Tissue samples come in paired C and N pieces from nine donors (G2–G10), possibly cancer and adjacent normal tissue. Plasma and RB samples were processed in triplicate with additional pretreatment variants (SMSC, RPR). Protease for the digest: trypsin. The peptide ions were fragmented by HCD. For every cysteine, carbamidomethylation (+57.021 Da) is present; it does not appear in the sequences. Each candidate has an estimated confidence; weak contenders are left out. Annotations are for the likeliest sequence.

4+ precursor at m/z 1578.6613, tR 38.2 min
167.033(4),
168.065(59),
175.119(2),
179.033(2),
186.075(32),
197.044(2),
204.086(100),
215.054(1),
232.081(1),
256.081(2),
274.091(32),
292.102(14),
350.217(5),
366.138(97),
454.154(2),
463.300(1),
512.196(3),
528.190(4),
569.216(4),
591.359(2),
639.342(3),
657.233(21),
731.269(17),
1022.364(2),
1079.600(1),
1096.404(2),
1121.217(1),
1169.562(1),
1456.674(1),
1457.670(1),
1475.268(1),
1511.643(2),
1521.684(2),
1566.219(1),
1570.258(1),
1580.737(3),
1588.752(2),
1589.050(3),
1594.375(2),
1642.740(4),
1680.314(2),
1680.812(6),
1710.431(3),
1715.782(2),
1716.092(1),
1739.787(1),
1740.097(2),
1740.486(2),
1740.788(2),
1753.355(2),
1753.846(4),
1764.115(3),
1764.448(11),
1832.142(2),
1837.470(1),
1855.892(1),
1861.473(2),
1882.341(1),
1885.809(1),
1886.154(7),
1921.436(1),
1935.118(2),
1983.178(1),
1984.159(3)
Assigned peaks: nothing assigned
Shortlist: unidentified